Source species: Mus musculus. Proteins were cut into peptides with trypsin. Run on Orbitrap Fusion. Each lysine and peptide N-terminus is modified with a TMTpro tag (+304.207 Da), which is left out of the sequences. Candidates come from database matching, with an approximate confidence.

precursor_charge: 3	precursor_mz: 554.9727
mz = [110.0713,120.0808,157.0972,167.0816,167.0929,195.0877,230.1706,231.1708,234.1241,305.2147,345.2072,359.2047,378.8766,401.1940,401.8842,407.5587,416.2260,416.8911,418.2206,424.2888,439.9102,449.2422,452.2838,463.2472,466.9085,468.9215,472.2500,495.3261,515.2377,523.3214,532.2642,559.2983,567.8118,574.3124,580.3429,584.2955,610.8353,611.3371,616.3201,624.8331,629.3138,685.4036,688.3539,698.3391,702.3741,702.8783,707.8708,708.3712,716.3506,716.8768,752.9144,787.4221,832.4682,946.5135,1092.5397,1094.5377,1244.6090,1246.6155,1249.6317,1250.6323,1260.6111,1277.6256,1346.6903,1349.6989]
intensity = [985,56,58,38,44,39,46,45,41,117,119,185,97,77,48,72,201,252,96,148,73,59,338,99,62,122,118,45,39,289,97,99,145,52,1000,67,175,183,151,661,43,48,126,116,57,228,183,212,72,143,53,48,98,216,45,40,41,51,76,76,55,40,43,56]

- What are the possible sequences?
  FAGHNFRNPSVL
Match confidence: 0.99

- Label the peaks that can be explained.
  imm(H) at 110.0713; imm(F) at 120.0808; internal GH-CO at 167.0929; internal GH at 195.0877; y2 at 231.1708; tag ion at 305.2147; b4^2 at 359.2047; b5^2 at 416.2260; internal NFR at 418.2206; a1 at 424.2888; b1 at 452.2838; a2 at 495.3261; b2 at 523.3214; internal NFRN at 532.2642; b7-NH3^2 at 559.2983; b7^2 at 567.8118; b3 at 580.3429; b8-NH3^2 at 616.3201; b8^2 at 624.8331; y6 at 685.4036; b10-H2O^2 at 707.8708; b10-H2O^2+i at 708.3712; b10^2 at 716.8768; y7 at 832.4682; y8 at 946.5135

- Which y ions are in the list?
  y2, y6, y7 and y8.

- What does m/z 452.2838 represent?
  m/z 452.2838 is b1: the first residue (F), charge 1+.